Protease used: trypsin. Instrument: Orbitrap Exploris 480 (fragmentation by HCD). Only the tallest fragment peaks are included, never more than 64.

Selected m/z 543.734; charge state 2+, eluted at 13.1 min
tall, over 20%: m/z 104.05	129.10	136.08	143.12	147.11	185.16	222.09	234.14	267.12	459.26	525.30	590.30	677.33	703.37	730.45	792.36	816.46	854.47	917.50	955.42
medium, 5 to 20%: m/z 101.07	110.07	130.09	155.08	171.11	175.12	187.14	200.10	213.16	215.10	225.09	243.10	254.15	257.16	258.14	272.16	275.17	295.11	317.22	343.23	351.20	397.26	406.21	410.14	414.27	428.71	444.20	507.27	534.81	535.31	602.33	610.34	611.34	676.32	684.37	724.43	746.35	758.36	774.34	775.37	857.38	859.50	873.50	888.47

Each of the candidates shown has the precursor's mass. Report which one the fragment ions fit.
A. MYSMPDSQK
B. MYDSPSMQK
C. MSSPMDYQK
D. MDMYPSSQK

Best fit: B

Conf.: 99%
Marked peaks: imm Q 101.07 | imm M 104.05 | y1-H2O 129.10 | y1-NH3 130.09 | imm Y 136.08 | y1 147.11 | y2-H2O 257.16 | y2-NH3 258.14 | a2 267.12 | y2 275.17 | b2 295.11 | y3 406.21 | b3 410.14 | y5 590.30 | y6 677.33 | y7-H2O 774.34 | y7 792.36 | y8 955.42
Further peaks fit a co-eluting peptide: GLTITRPDSK (2+, m/z 544.31): b2 171.11 | y2 234.14 | b3 272.16 | y5 602.33 | y6 703.37 | y7 816.46 | b8 854.47 | y8 917.50